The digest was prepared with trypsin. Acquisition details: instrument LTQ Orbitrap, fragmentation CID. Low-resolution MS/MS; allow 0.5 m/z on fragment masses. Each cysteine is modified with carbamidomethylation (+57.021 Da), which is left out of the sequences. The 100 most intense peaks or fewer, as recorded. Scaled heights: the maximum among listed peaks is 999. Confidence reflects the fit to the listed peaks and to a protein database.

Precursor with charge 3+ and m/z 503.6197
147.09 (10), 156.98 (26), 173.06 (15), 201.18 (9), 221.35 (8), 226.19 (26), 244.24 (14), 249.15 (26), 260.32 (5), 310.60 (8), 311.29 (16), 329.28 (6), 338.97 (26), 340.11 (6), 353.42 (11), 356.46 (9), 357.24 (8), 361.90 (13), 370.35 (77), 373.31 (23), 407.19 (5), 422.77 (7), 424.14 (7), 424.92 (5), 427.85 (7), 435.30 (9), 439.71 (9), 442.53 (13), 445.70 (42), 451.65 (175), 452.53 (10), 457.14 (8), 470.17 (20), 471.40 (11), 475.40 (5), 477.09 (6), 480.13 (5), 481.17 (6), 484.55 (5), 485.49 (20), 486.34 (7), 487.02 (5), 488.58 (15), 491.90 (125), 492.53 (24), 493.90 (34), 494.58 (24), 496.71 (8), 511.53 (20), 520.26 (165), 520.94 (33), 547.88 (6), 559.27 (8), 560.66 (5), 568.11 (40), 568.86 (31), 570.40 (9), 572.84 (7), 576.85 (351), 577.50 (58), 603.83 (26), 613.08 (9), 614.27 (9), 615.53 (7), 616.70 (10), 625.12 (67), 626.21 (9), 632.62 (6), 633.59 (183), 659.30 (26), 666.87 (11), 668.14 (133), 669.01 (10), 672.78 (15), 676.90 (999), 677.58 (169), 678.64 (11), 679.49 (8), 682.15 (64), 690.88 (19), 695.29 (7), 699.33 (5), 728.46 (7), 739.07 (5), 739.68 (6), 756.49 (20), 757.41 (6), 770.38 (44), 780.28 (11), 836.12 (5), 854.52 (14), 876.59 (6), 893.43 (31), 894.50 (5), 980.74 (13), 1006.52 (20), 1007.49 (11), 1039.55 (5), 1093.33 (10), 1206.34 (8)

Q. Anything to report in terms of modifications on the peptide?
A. The answer is no.

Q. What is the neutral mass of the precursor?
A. First m/z − 1.00728, then × 3: 1507.837 Da.

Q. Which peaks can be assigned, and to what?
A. 373.31: y3, 370.35: y6^2, 491.90: y8^2, 520.26: y9^2, 576.85: y10^2, 633.59: y11^2, 676.90: y12^2, 451.65: y12^3, 156.98: b2, 770.38: b8, 682.15: b13^2, 338.97: b4-H2O, 668.14: y12-H2O^2 or y12-NH3^2

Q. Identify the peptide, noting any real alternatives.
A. GVSILGKDNHDLIK (confident)

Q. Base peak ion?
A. Ion y12^2 is the peak at m/z 676.90: the last 12 residues (SILGKDNHDLIK), charge 2+.

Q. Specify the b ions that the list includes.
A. b2, b8 and b13.